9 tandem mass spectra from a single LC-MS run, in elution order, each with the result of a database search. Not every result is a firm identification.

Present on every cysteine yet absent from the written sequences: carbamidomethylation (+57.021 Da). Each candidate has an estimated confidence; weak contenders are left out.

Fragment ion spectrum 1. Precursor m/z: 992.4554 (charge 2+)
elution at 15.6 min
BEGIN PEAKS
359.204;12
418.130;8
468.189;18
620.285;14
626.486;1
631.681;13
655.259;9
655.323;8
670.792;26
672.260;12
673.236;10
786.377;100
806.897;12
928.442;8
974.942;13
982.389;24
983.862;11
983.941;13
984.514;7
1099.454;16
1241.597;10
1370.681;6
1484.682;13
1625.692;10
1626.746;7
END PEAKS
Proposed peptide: EAGGGQDGAQEVVGGPSEPSR [good, 90%]
Precursor error: +1.6 ppm
Bond coverage: 8 of 20
Marked peaks: {"y3": 359.20, "b8": 672.26, "y8": 786.38, "y16++": 806.90, "b11-H2O": 982.39, "precursor-NH3++": 983.94, "y10": 984.51, "b12": 1099.45, "y12": 1241.60, "y15": 1484.68, "b18": 1625.69}

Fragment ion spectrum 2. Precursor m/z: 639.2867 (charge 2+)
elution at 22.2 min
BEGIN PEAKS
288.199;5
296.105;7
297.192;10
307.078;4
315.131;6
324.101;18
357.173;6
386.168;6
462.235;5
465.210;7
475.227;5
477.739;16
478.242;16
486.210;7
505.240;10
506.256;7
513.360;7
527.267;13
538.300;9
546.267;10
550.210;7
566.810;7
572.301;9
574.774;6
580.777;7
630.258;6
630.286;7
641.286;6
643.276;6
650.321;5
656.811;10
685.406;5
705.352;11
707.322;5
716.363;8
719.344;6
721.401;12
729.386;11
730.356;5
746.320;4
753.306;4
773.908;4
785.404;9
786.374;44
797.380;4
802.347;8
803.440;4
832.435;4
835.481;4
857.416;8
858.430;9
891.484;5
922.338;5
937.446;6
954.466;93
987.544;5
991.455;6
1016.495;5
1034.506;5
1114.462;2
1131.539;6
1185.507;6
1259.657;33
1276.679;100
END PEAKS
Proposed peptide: YCPAGVYEYR [good, 90%]
Precursor error: +3.3 ppm
Bond coverage: 4 of 9
Marked peaks: {"a2": 296.11, "b2": 324.10, "y8++": 477.74, "y8++ M+1": 478.24, "y4": 630.29, "y6": 786.37, "y7": 857.42, "y8-NH3": 937.45, "y8": 954.47}

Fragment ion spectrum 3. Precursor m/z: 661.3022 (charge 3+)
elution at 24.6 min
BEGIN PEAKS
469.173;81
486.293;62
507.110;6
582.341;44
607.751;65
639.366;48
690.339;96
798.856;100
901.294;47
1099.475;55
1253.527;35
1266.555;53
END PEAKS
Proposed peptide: DASLIESHDMDEGPAAPAR [good, 90%]
Precursor error: +0.0 ppm
Bond coverage: 5 of 18
Marked peaks: {"y6": 582.34, "b11++": 607.75, "y7": 639.37, "b10": 1099.48, "y12": 1266.56}

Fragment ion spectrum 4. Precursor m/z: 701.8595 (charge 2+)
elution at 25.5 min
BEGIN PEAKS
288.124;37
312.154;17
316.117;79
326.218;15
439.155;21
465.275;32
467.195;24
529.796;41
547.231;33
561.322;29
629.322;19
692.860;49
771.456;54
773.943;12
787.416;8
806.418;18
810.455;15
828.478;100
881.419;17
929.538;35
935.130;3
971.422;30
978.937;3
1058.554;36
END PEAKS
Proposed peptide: GTGEETGPLEATIK [good, 90%]
Precursor error: +4.1 ppm
Bond coverage: 6 of 13
Marked peaks: {"y9++": 465.28, "y10++": 529.80, "y5": 561.32, "precursor-H2O++": 692.86, "y7": 771.46, "y8": 828.48, "y9": 929.54, "b10": 971.42, "y10": 1058.55}

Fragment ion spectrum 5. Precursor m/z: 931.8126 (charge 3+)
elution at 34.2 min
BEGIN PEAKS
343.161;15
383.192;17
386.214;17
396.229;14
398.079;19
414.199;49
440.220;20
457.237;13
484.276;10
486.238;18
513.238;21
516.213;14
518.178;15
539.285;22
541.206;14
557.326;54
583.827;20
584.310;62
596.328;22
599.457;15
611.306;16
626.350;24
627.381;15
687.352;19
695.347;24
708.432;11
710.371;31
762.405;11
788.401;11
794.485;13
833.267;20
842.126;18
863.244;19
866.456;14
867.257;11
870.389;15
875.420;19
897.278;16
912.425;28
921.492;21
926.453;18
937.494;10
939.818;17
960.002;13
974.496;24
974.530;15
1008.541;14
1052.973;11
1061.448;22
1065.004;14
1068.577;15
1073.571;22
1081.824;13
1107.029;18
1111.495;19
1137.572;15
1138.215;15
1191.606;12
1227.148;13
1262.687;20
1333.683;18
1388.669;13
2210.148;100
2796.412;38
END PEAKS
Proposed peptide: AAEAAAVPKVEATPVDAEVVSDDPWKK [good, 90%]
Precursor error: -2.6 ppm
Bond coverage: 8 of 26
Marked peaks: {"b4": 343.16, "int. PVDA": 383.19, "b9-H2O++": 396.23, "b5": 414.20, "b7": 584.31, "b13-H2O++": 596.33, "int. PVDAEV": 611.31, "int. PKVEAT": 626.35, "y6": 788.40, "y7": 875.42, "b20++": 960.00, "y8": 974.50, "y9": 1073.57, "y12": 1388.67, "y20": 2210.15}

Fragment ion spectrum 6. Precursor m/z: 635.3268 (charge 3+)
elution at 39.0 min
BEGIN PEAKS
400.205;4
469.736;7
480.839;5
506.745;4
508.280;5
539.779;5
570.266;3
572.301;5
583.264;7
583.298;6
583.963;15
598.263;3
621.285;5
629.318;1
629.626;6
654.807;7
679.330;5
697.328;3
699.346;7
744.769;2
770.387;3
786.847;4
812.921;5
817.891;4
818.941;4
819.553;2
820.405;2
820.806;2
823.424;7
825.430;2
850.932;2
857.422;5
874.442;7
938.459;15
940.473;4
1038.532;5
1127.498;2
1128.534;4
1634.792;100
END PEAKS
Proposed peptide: GVLPAEYHVPAFDPTYK [good, 90%]
Precursor error: +3.7 ppm
Bond coverage: 5 of 16
Marked peaks: {"y8++": 469.74, "y4": 508.28, "y15+++": 583.30, "int. PAEYH": 598.26, "precursor-H2O+++": 629.32, "y6": 770.39, "y14++": 817.89, "y15++": 874.44, "y8": 938.46, "y14": 1634.79}

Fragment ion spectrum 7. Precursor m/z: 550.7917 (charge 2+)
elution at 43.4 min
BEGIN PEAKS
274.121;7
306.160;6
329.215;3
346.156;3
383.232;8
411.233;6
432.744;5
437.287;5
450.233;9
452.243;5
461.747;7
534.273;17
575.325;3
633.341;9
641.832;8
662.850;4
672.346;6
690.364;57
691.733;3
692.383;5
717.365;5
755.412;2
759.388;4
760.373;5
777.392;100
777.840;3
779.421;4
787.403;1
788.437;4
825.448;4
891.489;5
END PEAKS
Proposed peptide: [Gln->pyro-Glu]-QVISGVDLMR [firm, 99%]
Precursor error: -0.7 ppm
Bond coverage: 5 of 9
Marked peaks: {"y2": 306.16, "b5-H2O": 450.23, "y4": 534.27, "y5": 633.34, "y6-H2O": 672.35, "y6": 690.36, "y7-H2O": 759.39, "y7-NH3": 760.37, "y7": 777.39}

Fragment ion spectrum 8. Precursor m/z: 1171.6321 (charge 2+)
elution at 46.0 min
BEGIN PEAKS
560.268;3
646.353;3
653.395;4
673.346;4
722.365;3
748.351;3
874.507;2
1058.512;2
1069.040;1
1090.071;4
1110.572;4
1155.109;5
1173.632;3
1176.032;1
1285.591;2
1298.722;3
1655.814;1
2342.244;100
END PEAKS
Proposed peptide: KSSADAIEIEPSINEALLAATAK [tentative, 60%]
Marked peaks: {"b6": 560.27, "b7": 673.35, "b22-NH3++": 1090.07, "y13": 1298.72, "b16": 1655.81, "precursor": 2342.24}

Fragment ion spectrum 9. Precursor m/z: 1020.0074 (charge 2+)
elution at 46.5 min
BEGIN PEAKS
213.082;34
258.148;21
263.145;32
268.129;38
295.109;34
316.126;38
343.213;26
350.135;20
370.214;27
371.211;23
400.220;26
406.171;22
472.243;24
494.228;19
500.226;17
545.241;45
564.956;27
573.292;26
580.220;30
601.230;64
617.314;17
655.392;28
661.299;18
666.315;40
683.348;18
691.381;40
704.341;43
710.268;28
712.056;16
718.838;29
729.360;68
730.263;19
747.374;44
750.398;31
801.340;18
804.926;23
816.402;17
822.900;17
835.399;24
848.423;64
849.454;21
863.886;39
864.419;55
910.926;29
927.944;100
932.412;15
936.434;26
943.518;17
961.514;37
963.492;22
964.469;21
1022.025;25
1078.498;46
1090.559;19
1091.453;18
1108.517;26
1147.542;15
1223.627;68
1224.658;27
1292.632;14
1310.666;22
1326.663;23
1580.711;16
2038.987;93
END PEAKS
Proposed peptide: LAQGPDFSDFLTGSEVVEK [good, 90%]
Precursor error: +5.3 ppm
Bond coverage: 7 of 18
Marked peaks: {"y2-H2O": 258.15, "int. DFS": 350.14, "b4": 370.21, "b7": 729.36, "y7": 747.37, "b8": 816.40, "y15++": 835.40, "y8": 848.42, "y17++": 927.94, "y9-H2O": 943.52, "y9": 961.51, "b10": 1078.50, "y10-H2O": 1090.56, "y11": 1223.63, "b12": 1292.63, "y12": 1310.67}

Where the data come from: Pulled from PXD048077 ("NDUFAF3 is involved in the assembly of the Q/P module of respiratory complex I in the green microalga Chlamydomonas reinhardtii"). The sample is from Chlamydomonas reinhardtii. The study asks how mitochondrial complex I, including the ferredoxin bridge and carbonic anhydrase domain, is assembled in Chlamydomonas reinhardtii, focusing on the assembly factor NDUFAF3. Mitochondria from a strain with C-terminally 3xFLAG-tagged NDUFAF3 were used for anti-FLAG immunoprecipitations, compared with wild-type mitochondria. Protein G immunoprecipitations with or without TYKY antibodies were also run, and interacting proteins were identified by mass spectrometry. The proteins underwent trypsin digestion. Acquired on Q Exactive.